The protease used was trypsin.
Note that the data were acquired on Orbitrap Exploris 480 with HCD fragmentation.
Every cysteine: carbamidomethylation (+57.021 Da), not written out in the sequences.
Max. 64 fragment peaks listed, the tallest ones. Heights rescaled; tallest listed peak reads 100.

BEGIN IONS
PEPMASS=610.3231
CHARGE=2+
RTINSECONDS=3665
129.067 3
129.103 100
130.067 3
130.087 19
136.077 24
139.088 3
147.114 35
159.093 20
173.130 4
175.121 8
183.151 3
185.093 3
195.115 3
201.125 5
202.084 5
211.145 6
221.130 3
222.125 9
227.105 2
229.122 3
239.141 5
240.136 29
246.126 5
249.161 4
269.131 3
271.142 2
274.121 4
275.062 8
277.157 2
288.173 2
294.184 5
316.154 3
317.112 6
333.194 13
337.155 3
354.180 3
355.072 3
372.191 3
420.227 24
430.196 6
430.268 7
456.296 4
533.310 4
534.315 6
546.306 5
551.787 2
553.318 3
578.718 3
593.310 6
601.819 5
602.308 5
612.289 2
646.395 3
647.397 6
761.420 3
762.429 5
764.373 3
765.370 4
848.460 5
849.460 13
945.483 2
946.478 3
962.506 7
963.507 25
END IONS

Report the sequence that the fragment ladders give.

Taking the precursor at m/z 610.3231 with its charge of 2+, we get a neutral mass of 1218.632 Da.

y-ion ladder, read starting at the C-terminus, from H2O plus a proton (19.018):
y1 147.114: +128.096 = K
y2 333.194: +186.080 = W
y3 420.227: +87.033 = S
y4 533.310: +113.083 = L/I
y5 646.395: +113.085 = L/I
y6 761.420: +115.025 = D
y7 848.460: +87.040 = S
y8 962.506: +114.046 = N
MH+ minus the last y ion: 257.13 = a gap that could be A + W, or E + K, or R + T

What the steps support is (257.13 Da)NSDLLSWK; they leave the rest open. Each L may be isoleucine.

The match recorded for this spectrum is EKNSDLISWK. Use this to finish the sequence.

EK weighs 257.138, for the gap of 257.13.
The peptide's calculated mass is 1218.624 Da.

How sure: 99%
Fragment ions: y1-H2O+ = 129.103, y1-NH3+ = 130.087, y1+ = 147.114, imm(W) = 159.093, b2-H2O+ = 240.136, internal-SDL = 316.154, internal-NSD = 317.112, y2+ = 333.194, b3-H2O+ = 354.180, b3+ = 372.191, y3+ = 420.227, internal-NSDL = 430.196, y4+ = 533.310, prec-NH3++ = 601.819, y5+ = 646.395, y6+ = 761.420, y7+ = 848.460, y8-NH3+ = 945.483, y8+ = 962.506